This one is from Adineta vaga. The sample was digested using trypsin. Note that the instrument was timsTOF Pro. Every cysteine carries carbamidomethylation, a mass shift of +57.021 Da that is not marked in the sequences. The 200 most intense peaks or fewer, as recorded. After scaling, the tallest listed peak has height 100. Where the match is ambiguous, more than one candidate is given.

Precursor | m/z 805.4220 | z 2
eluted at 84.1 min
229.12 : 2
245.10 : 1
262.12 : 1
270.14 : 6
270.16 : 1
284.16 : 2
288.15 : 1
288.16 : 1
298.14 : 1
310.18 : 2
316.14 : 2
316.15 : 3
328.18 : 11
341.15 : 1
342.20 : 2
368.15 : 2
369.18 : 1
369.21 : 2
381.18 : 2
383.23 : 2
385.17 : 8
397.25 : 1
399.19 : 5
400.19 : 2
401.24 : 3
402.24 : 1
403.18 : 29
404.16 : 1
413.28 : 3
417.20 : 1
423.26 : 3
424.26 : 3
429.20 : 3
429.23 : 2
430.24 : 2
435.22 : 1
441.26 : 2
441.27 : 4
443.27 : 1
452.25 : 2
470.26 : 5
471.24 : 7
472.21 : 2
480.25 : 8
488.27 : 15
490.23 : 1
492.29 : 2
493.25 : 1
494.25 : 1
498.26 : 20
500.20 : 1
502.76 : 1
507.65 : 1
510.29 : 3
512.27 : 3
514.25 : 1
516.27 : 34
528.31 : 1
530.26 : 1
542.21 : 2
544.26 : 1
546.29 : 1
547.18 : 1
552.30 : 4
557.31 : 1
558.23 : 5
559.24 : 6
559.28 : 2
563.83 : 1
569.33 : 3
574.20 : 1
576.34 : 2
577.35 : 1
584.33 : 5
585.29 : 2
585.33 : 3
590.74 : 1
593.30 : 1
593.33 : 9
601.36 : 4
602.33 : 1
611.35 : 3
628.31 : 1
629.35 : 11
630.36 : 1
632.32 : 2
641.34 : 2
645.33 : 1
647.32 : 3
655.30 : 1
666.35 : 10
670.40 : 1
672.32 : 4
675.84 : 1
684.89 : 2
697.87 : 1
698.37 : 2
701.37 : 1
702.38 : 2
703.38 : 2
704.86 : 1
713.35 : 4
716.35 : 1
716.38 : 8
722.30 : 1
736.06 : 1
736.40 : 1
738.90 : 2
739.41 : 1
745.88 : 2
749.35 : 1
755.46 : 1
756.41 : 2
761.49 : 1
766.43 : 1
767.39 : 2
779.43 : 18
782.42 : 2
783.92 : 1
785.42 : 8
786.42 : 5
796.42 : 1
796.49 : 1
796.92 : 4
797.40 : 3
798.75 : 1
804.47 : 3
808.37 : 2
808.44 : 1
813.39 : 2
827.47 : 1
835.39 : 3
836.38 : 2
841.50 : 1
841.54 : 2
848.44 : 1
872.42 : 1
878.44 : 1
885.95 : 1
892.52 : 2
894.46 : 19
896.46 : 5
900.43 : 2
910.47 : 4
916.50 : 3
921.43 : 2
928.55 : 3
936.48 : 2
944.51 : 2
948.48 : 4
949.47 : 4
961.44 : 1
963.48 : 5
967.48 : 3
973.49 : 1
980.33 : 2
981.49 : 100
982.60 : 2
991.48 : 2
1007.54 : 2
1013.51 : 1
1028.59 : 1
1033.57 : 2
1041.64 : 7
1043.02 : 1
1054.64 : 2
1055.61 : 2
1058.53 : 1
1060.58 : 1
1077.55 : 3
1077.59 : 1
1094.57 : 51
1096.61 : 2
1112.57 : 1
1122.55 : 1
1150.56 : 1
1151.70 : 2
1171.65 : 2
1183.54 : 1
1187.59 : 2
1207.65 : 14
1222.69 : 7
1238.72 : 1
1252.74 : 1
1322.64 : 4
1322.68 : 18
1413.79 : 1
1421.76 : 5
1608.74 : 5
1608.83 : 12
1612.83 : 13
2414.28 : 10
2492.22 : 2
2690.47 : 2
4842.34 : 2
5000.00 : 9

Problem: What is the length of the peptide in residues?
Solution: It contains 14 residues.

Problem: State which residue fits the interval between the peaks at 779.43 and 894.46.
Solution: They sit 115.03 apart, and that matches aspartate (D) (residue mass 115.03).

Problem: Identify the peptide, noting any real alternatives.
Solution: STVDLISDLNELYK
Confidence in the match: high, 99%
Next best: none

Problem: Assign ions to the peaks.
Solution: internal DL = 229.12, b3-H2O = 270.14, b3 = 288.16, internal TVD-H2O = 298.14, y2 = 310.18, internal TVD = 316.15, internal DLI = 342.20, b4-H2O = 385.17, b4 = 403.18, y3 = 423.26, internal VDLI = 441.27, internal LNEL = 470.26, internal DLNE = 472.21, a5 = 488.27, b5-H2O = 498.26, b5 = 516.27, y4 = 552.30, a6 = 601.36, b6 = 629.35, y5 = 666.35, b7-H2O = 698.37, y12-H2O 2+ = 702.38, b7 = 716.38, y6 = 779.43, parent-H2O 2+ = 796.42, b8-H2O = 813.39, y7 = 894.46, y8-H2O = 963.48, y8 = 981.49, b10 = 1058.53, y9-NH3 = 1077.55, y9 = 1094.57, y10 = 1207.65, y11 = 1322.68, y12 = 1421.76

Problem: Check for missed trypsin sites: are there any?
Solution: Missed sites: 0.